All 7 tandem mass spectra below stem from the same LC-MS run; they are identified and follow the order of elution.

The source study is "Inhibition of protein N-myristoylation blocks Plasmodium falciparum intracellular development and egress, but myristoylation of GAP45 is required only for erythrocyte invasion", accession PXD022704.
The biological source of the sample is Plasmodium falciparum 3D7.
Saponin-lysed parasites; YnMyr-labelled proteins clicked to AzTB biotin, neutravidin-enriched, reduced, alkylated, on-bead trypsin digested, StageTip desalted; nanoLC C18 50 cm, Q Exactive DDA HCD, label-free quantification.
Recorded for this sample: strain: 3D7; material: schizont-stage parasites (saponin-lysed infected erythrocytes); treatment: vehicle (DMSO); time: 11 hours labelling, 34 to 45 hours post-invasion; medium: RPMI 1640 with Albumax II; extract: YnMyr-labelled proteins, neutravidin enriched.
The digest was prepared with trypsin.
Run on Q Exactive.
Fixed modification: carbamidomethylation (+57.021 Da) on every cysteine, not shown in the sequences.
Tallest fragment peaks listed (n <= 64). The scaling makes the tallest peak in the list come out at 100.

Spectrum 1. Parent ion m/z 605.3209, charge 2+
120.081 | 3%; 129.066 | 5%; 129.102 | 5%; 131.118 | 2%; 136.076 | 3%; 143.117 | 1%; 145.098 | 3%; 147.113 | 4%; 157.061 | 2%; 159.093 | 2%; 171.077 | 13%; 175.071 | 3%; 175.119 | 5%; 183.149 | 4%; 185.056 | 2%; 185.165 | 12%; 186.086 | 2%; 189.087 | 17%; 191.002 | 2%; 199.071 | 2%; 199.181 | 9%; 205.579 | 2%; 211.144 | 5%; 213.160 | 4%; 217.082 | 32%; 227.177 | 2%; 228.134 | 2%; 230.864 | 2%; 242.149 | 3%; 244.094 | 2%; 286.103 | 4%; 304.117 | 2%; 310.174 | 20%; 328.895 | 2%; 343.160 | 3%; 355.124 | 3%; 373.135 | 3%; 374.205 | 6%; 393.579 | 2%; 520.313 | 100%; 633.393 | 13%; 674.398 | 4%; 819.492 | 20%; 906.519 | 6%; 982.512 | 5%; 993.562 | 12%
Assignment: TDSSSVIPLYK (prob. 0.99)
Chemical formula: C54H88N12O19
Cleavages seen: 7 of 10
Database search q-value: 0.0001
Species: Plasmodium falciparum
Observed mass: 1208.627 Da
Ion assignments:
120.081 | 3% = ?; 129.066 | 5% = ?; 129.102 | 5% = y1-H2O; 131.118 | 2% = ?; 136.076 | 3% = immonium Y; 143.117 | 1% = ?; 145.098 | 3% = ?; 147.113 | 4% = y1; 157.061 | 2% = internal-SS-H2O; 159.093 | 2% = ?; 171.077 | 13% = ?; 175.071 | 3% = internal-SS; 175.119 | 5% = ?; 183.149 | 4% = internal-IP-CO; 185.056 | 2% = ?; 185.165 | 12% = internal-VI-CO; 186.086 | 2% = ?; 189.087 | 17% = a2; 191.002 | 2% = ?; 199.071 | 2% = b2-H2O; 199.181 | 9% = ?; 205.579 | 2% = ?; 211.144 | 5% = internal-IP; 213.160 | 4% = internal-VI; 217.082 | 32% = b2; 227.177 | 2% = ?; 228.134 | 2% = ?; 230.864 | 2% = ?; 242.149 | 3% = ?; 244.094 | 2% = ?; 286.103 | 4% = b3-H2O; 304.117 | 2% = b3; 310.174 | 20% = y2; 328.895 | 2% = ?; 343.160 | 3% = ?; 355.124 | 3% = ?; 373.135 | 3% = b4-H2O; 374.205 | 6% = internal-PLY; 393.579 | 2% = ?; 520.313 | 100% = y4; 633.393 | 13% = y5; 674.398 | 4% = ?; 819.492 | 20% = y7; 906.519 | 6% = y8; 982.512 | 5% = ?; 993.562 | 12% = y9

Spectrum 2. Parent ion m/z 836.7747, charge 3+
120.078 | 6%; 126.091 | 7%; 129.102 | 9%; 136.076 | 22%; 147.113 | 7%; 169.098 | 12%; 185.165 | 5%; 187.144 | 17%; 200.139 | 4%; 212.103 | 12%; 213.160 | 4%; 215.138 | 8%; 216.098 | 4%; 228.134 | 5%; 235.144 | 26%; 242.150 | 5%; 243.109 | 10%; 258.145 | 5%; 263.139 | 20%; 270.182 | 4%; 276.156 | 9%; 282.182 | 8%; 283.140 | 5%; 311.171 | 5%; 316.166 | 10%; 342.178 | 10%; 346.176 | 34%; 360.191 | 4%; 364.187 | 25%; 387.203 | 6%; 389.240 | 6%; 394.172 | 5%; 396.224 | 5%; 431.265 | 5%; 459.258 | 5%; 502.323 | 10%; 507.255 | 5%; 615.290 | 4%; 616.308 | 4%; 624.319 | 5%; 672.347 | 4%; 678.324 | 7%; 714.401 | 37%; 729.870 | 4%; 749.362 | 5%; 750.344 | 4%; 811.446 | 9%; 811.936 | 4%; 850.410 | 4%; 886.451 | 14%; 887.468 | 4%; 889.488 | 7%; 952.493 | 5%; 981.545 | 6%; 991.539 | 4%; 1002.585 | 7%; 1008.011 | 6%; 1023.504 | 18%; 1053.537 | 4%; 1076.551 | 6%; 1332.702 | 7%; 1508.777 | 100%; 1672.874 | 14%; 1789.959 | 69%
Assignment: VYTIQNPALPFAAVHGDPDIIEK (prob. 0.99)
Chemical formula: C116H178N28O34
Cleavages seen: 13 of 22
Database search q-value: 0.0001
Species: Plasmodium falciparum
Observed mass: 2507.302 Da
Ion assignments:
120.078 | 6% = immonium F; 126.091 | 7% = ?; 129.102 | 9% = y1-H2O; 136.076 | 22% = immonium Y; 147.113 | 7% = y1; 169.098 | 12% = internal-PA; 185.165 | 5% = ?; 187.144 | 17% = internal-TI-CO; 200.139 | 4% = ?; 212.103 | 12% = internal-NP; 213.160 | 4% = ?; 215.138 | 8% = internal-TI; 216.098 | 4% = ?; 228.134 | 5% = ?; 235.144 | 26% = a2; 242.150 | 5% = internal-IQ; 243.109 | 10% = internal-QN; 258.145 | 5% = y2-H2O; 263.139 | 20% = b2; 270.182 | 4% = ?; 276.156 | 9% = y2; 282.182 | 8% = internal-PAL; 283.140 | 5% = internal-NPA; 311.171 | 5% = ?; 316.166 | 10% = internal-PFA; 342.178 | 10% = ?; 346.176 | 34% = b3-H2O; 360.191 | 4% = ?; 364.187 | 25% = b3; 387.203 | 6% = internal-PFAA; 389.240 | 6% = y3; 394.172 | 5% = ?; 396.224 | 5% = internal-NPAL; 431.265 | 5% = ?; 459.258 | 5% = b4-H2O; 502.323 | 10% = y4; 507.255 | 5% = ?; 615.290 | 4% = ?; 616.308 | 4% = ?; 624.319 | 5% = y12-NH3^2; 672.347 | 4% = ?; 678.324 | 7% = ?; 714.401 | 37% = y6; 729.870 | 4% = ?; 749.362 | 5% = ?; 750.344 | 4% = ?; 811.446 | 9% = y15^2; 811.936 | 4% = b15^2; 850.410 | 4% = ?; 886.451 | 14% = y8; 887.468 | 4% = b8; 889.488 | 7% = ?; 952.493 | 5% = y18^2; 981.545 | 6% = ?; 991.539 | 4% = ?; 1002.585 | 7% = ?; 1008.011 | 6% = y19-NH3^2; 1023.504 | 18% = y9; 1053.537 | 4% = ?; 1076.551 | 6% = ?; 1332.702 | 7% = ?; 1508.777 | 100% = y14; 1672.874 | 14% = ?; 1789.959 | 69% = y17

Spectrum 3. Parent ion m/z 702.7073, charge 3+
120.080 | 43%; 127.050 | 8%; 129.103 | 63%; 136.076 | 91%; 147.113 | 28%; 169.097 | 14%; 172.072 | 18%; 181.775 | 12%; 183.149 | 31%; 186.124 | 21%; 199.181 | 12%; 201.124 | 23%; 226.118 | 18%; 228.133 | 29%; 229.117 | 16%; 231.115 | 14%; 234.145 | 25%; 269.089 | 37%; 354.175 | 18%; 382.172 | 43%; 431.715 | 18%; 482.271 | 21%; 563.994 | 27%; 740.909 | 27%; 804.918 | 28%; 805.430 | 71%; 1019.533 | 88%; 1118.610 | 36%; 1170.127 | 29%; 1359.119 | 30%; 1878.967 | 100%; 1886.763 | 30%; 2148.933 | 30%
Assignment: GGIGNVEFTLVSDINKDISK (prob. 0.90)
Chemical formula: C92H152N24O32
Cleavages seen: 6 of 19
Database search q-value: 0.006
Species: Plasmodium falciparum
Observed mass: 2105.100 Da
Ion assignments:
120.080 | 43% = immonium F; 127.050 | 8% = ?; 129.103 | 63% = y1-H2O; 136.076 | 91% = ?; 147.113 | 28% = y1; 169.097 | 14% = ?; 172.072 | 18% = ?; 181.775 | 12% = ?; 183.149 | 31% = ?; 186.124 | 21% = ?; 199.181 | 12% = ?; 201.124 | 23% = ?; 226.118 | 18% = ?; 228.133 | 29% = b3; 229.117 | 16% = ?; 231.115 | 14% = ?; 234.145 | 25% = y2; 269.089 | 37% = ?; 354.175 | 18% = ?; 382.172 | 43% = b5-NH3; 431.715 | 18% = ?; 482.271 | 21% = ?; 563.994 | 27% = ?; 740.909 | 27% = ?; 804.918 | 28% = y14^2; 805.430 | 71% = ?; 1019.533 | 88% = y9; 1118.610 | 36% = y10; 1170.127 | 29% = ?; 1359.119 | 30% = ?; 1878.967 | 100% = y17; 1886.763 | 30% = ?; 2148.933 | 30% = ?

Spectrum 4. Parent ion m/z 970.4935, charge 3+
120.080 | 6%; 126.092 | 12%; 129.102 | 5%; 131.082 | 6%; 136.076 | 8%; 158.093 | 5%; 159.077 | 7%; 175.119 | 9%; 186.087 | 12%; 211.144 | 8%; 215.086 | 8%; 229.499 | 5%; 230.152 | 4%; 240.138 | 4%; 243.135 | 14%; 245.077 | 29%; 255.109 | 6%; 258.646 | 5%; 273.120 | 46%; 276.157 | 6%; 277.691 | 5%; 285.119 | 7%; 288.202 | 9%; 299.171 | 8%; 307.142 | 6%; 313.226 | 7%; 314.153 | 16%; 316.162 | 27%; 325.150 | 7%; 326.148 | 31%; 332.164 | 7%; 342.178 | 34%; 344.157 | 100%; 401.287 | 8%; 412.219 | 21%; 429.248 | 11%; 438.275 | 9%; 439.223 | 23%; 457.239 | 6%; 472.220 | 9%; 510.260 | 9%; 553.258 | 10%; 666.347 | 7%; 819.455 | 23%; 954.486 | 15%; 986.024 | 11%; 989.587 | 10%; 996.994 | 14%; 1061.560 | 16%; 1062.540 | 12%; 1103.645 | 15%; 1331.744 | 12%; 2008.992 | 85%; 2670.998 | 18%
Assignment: SANAIMTVIPLLNSHTYEPYALAYEK (prob. 0.90)
Chemical formula: C133H205N31O40S
Cleavages seen: 10 of 25
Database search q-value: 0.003
Species: Plasmodium falciparum
Observed mass: 2908.459 Da
Ion assignments:
120.080 | 6% = ?; 126.092 | 12% = ?; 129.102 | 5% = y1-H2O; 131.082 | 6% = a2; 136.076 | 8% = immonium Y; 158.093 | 5% = internal-AN-CO; 159.077 | 7% = b2; 175.119 | 9% = ?; 186.087 | 12% = internal-AN; 211.144 | 8% = internal-IP; 215.086 | 8% = ?; 229.499 | 5% = ?; 230.152 | 4% = ?; 240.138 | 4% = ?; 243.135 | 14% = ?; 245.077 | 29% = ?; 255.109 | 6% = b3-H2O; 258.646 | 5% = ?; 273.120 | 46% = b3; 276.157 | 6% = y2; 277.691 | 5% = ?; 285.119 | 7% = ?; 288.202 | 9% = ?; 299.171 | 8% = internal-NAI; 307.142 | 6% = ?; 313.226 | 7% = ?; 314.153 | 16% = internal-MTV-H2O; 316.162 | 27% = a4; 325.150 | 7% = ?; 326.148 | 31% = b4-H2O; 332.164 | 7% = internal-MTV; 342.178 | 34% = ?; 344.157 | 100% = b4; 401.287 | 8% = ?; 412.219 | 21% = ?; 429.248 | 11% = a5; 438.275 | 9% = internal-PLLN; 439.223 | 23% = y3; 457.239 | 6% = b5; 472.220 | 9% = ?; 510.260 | 9% = y4; 553.258 | 10% = ?; 666.347 | 7% = ?; 819.455 | 23% = ?; 954.486 | 15% = y8; 986.024 | 11% = ?; 989.587 | 10% = ?; 996.994 | 14% = ?; 1061.560 | 16% = y18^2; 1062.540 | 12% = ?; 1103.645 | 15% = ?; 1331.744 | 12% = ?; 2008.992 | 85% = y17; 2670.998 | 18% = ?

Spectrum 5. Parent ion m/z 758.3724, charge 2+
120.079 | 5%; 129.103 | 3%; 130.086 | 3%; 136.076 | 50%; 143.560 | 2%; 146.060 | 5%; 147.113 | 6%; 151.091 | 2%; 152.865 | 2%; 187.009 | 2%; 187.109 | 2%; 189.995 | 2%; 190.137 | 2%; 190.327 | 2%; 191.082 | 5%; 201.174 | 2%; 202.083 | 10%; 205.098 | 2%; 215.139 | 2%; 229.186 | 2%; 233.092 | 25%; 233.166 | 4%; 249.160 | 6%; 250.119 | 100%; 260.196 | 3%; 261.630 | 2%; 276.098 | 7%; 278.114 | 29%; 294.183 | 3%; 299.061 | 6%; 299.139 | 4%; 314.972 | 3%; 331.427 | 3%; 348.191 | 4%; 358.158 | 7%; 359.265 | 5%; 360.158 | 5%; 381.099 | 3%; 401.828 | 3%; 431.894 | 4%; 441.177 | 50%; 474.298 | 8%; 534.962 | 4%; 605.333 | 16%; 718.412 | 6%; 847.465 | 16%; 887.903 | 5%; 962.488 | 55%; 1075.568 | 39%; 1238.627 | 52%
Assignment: NYYLDEIMDVLK (prob. 0.99)
Chemical formula: C69H106N14O22S
Cleavages seen: 10 of 11
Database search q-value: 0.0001
Species: Plasmodium falciparum
Observed mass: 1514.730 Da
Ion assignments:
120.079 | 5% = ?; 129.103 | 3% = y1-H2O; 130.086 | 3% = y1-NH3; 136.076 | 50% = immonium Y; 143.560 | 2% = ?; 146.060 | 5% = ?; 147.113 | 6% = y1; 151.091 | 2% = ?; 152.865 | 2% = ?; 187.009 | 2% = ?; 187.109 | 2% = ?; 189.995 | 2% = ?; 190.137 | 2% = ?; 190.327 | 2% = ?; 191.082 | 5% = ?; 201.174 | 2% = ?; 202.083 | 10% = ?; 205.098 | 2% = ?; 215.139 | 2% = ?; 229.186 | 2% = ?; 233.092 | 25% = ?; 233.166 | 4% = ?; 249.160 | 6% = ?; 250.119 | 100% = a2; 260.196 | 3% = y2; 261.630 | 2% = ?; 276.098 | 7% = ?; 278.114 | 29% = b2; 294.183 | 3% = ?; 299.061 | 6% = ?; 299.139 | 4% = ?; 314.972 | 3% = ?; 331.427 | 3% = ?; 348.191 | 4% = ?; 358.158 | 7% = internal-LDE; 359.265 | 5% = y3; 360.158 | 5% = internal-IMD; 381.099 | 3% = ?; 401.828 | 3% = ?; 431.894 | 4% = ?; 441.177 | 50% = b3; 474.298 | 8% = y4; 534.962 | 4% = ?; 605.333 | 16% = y5; 718.412 | 6% = y6; 847.465 | 16% = y7; 887.903 | 5% = ?; 962.488 | 55% = y8; 1075.568 | 39% = y9; 1238.627 | 52% = y10

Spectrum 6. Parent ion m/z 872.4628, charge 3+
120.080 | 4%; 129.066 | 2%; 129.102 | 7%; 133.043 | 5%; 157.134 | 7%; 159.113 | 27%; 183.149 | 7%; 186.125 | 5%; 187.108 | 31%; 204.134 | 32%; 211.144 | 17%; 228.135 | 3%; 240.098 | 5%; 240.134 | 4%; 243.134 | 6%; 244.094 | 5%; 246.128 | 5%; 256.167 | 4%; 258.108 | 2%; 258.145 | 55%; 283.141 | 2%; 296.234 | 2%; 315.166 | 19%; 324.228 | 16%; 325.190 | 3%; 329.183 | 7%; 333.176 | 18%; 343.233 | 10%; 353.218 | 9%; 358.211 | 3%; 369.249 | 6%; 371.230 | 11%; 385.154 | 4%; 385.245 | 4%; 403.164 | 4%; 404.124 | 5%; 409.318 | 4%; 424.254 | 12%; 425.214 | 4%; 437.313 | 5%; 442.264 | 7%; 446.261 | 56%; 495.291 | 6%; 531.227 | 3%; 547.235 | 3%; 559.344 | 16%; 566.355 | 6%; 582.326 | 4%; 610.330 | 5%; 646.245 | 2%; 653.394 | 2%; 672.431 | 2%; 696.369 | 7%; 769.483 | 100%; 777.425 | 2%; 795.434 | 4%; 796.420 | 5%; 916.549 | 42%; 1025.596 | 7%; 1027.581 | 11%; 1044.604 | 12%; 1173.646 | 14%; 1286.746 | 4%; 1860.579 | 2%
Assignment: SVAIAANSVLNECLEQFPLILEGK (prob. 0.99)
Chemical formula: C116H191N29O37S
Cleavages seen: 14 of 23
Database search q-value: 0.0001
Species: Plasmodium falciparum
Observed mass: 2614.367 Da
Ion assignments:
120.080 | 4% = immonium F; 129.066 | 2% = ?; 129.102 | 7% = y1-H2O; 133.043 | 5% = immonium C(cam); 157.134 | 7% = ?; 159.113 | 27% = a2; 183.149 | 7% = internal-PL-CO; 186.125 | 5% = y2-H2O; 187.108 | 31% = b2; 204.134 | 32% = y2; 211.144 | 17% = internal-PL; 228.135 | 3% = internal-LN; 240.098 | 5% = internal-EQ-H2O; 240.134 | 4% = b3-H2O; 243.134 | 6% = internal-LE; 244.094 | 5% = internal-NE; 246.128 | 5% = ?; 256.167 | 4% = internal-AIA; 258.108 | 2% = internal-EQ; 258.145 | 55% = b3; 283.141 | 2% = ?; 296.234 | 2% = ?; 315.166 | 19% = y3-H2O; 324.228 | 16% = internal-PLI; 325.190 | 3% = ?; 329.183 | 7% = ?; 333.176 | 18% = y3; 343.233 | 10% = a4; 353.218 | 9% = b4-H2O; 358.211 | 3% = internal-FPL; 369.249 | 6% = ?; 371.230 | 11% = b4; 385.154 | 4% = internal-ECL-H2O; 385.245 | 4% = y7^2; 403.164 | 4% = internal-ECL; 404.124 | 5% = internal-NEC; 409.318 | 4% = ?; 424.254 | 12% = b5-H2O; 425.214 | 4% = ?; 437.313 | 5% = internal-PLIL; 442.264 | 7% = b5; 446.261 | 56% = y4; 495.291 | 6% = b6-H2O; 531.227 | 3% = internal-CLEQ; 547.235 | 3% = ?; 559.344 | 16% = y5; 566.355 | 6% = internal-PLILE; 582.326 | 4% = ?; 610.330 | 5% = ?; 646.245 | 2% = ?; 653.394 | 2% = ?; 672.431 | 2% = y6; 696.369 | 7% = b8-H2O; 769.483 | 100% = y7; 777.425 | 2% = ?; 795.434 | 4% = b9-H2O; 796.420 | 5% = b9-NH3; 916.549 | 42% = y8; 1025.596 | 7% = ?; 1027.581 | 11% = y9-NH3; 1044.604 | 12% = y9; 1173.646 | 14% = y10; 1286.746 | 4% = y11; 1860.579 | 2% = ?

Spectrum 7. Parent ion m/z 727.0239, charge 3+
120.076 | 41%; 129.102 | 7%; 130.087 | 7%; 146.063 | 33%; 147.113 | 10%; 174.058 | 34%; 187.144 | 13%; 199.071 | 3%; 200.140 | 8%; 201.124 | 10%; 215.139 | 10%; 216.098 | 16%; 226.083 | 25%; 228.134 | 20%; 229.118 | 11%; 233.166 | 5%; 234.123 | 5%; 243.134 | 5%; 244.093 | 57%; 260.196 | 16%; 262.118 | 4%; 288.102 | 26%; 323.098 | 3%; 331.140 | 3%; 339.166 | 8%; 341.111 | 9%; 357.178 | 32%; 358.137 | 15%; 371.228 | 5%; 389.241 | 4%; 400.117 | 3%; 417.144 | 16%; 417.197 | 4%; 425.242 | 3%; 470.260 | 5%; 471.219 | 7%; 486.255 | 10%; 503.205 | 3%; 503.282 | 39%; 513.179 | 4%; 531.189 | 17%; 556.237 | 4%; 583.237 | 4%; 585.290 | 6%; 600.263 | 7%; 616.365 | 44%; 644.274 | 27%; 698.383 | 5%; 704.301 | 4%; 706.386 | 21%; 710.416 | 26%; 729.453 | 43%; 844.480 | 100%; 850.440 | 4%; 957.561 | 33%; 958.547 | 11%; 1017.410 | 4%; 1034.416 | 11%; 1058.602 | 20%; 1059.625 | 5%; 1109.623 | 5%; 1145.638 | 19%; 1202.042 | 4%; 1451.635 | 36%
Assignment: (ac)-MNENLENFSTIDLLNELK (prob. 0.99)
Chemical formula: C94H151N23O34S
Cleavages seen: 15 of 17
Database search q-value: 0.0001
Species: Plasmodium falciparum
Observed mass: 2178.050 Da
Ion assignments:
120.076 | 41% = ?; 129.102 | 7% = y1-H2O; 130.087 | 7% = y1-NH3; 146.063 | 33% = a1; 147.113 | 10% = y1; 174.058 | 34% = b1; 187.144 | 13% = internal-TI-CO; 199.071 | 3% = ?; 200.140 | 8% = internal-NL-CO; 201.124 | 10% = internal-ID-CO; 215.139 | 10% = internal-TI; 216.098 | 16% = internal-NE-CO; 226.083 | 25% = internal-NE-H2O; 228.134 | 20% = internal-NL; 229.118 | 11% = internal-ID; 233.166 | 5% = ?; 234.123 | 5% = internal-NF-CO; 243.134 | 5% = internal-LE; 244.093 | 57% = internal-NE; 260.196 | 16% = y2; 262.118 | 4% = internal-NF; 288.102 | 26% = b2; 323.098 | 3% = ?; 331.140 | 3% = ?; 339.166 | 8% = internal-ENL-H2O; 341.111 | 9% = ?; 357.178 | 32% = internal-ENL; 358.137 | 15% = internal-NEN; 371.228 | 5% = y3-H2O; 389.241 | 4% = y3; 400.117 | 3% = b3-NH3; 417.144 | 16% = b3; 417.197 | 4% = internal-STID; 425.242 | 3% = ?; 470.260 | 5% = internal-LLNE; 471.219 | 7% = internal-NENL; 486.255 | 10% = y4-NH3; 503.205 | 3% = ?; 503.282 | 39% = y4; 513.179 | 4% = b4-H2O; 531.189 | 17% = b4; 556.237 | 4% = ?; 583.237 | 4% = ?; 585.290 | 6% = ?; 600.263 | 7% = ?; 616.365 | 44% = y5; 644.274 | 27% = b5; 698.383 | 5% = ?; 704.301 | 4% = ?; 706.386 | 21% = ?; 710.416 | 26% = ?; 729.453 | 43% = y6; 844.480 | 100% = y7; 850.440 | 4% = ?; 957.561 | 33% = y8; 958.547 | 11% = ?; 1017.410 | 4% = b8-NH3; 1034.416 | 11% = b8; 1058.602 | 20% = y9; 1059.625 | 5% = ?; 1109.623 | 5% = ?; 1145.638 | 19% = y10; 1202.042 | 4% = ?; 1451.635 | 36% = ?